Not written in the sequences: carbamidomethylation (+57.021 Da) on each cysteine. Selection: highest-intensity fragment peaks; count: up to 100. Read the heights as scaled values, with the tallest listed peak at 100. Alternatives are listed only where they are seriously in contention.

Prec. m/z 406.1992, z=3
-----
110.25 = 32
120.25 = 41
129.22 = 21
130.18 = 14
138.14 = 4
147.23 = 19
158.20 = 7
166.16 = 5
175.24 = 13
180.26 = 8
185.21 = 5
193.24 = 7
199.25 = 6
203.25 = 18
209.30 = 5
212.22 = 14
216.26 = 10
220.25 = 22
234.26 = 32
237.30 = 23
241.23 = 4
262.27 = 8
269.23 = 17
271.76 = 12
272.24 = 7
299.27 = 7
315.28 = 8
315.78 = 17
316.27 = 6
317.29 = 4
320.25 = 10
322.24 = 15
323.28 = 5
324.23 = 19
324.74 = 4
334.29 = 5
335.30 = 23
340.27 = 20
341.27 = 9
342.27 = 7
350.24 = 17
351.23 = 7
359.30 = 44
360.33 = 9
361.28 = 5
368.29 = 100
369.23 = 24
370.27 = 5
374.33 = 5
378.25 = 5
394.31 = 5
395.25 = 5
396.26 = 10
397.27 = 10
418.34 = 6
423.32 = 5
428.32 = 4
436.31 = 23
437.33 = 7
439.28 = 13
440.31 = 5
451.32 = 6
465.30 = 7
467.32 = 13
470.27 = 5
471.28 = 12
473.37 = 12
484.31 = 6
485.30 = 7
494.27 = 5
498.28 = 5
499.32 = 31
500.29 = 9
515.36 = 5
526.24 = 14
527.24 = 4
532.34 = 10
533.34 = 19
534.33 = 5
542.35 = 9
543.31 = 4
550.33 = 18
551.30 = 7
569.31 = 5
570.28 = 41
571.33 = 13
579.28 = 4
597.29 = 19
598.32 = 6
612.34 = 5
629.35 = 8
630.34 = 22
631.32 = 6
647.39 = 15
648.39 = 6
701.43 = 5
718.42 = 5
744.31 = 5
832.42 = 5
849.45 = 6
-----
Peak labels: imm H (110.25); y1-H2O (129.22); y1 (147.23); a2 (203.25); y2-H2O (216.26); y2 (234.26); y6++ (324.23); b6++ (334.29); y3 (335.30); a3 (340.27); b3-H2O (350.24); b3 (368.29); b3 13C (369.23); y4-H2O (418.34); y4 (436.31); y4 13C (437.33); a4 (471.28); b4 (499.32); b4 13C (500.29); y5-H2O (532.34); y5-NH3 (533.34); y5 (550.33); y5 13C (551.30); b5 (570.28); b5 13C (571.33); y6 (647.39); y6 13C (648.39); y7 (718.42); y8 (849.45)
Top candidate: MVHMAPNTTSK, probability 0.99
Theoretical neutral mass: 1215.5740 Da; Taxon: Nitrosopumilus maritimus

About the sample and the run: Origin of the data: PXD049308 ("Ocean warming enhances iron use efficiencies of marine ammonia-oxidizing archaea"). Sample origin: Nitrosopumilus maritimus SCM1. Mid-exponential cells; proteins extracted by modified bead-beating method, trypsin digested; LC-MS/MS on Dionex nanoLC coupled to Thermo Orbitrap Fusion. Conditions of this sample: strain: SCM1; material: whole cells; medium: trace metal clean medium with 1 mM ammonia. Proteolysis was carried out with trypsin. The experiment used Orbitrap Fusion as its mass spectrometer. Expect fragment mass errors of up to 0.5 m/z.